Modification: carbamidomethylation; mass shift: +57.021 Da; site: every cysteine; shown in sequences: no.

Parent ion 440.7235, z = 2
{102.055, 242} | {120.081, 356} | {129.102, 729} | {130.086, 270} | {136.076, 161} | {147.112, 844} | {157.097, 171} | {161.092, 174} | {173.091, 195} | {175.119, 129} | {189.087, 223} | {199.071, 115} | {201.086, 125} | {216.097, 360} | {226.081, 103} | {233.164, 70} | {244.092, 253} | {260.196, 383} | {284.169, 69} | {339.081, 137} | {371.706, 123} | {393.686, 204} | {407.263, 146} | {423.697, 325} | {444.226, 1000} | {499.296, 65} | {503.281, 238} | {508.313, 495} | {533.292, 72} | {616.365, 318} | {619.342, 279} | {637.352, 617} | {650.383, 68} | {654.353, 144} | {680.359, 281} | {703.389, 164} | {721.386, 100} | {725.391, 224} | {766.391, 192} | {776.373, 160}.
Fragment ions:
102.055 → imm E
120.081 → imm F
129.102 → y1-H2O
130.086 → y1-NH3
147.112 → y1
216.097 → a2
226.081 → b2-H2O
244.092 → b2
260.196 → y2
407.263 → y3
508.313 → y4
619.342 → y5-H2O
637.352 → y5
766.391 → y6
Top hit: NEETFLK (prob. 99%)
Molecular formula: C39H61N9O14
Monoisotopic mass: 879.4338 Da
Bond coverage: 6 of 6
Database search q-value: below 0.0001
Taxon: Homo sapiens
Measured neutral mass: 879.432 Da
Stretches of unproven order: none

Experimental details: Biological source: Homo sapiens. Conditions of this sample: material: tracheal aspirate; clinical group: intubated premature infant with lung injury. Peptides were generated by digestion with trypsin. Run on Q Exactive, fragmented with HCD.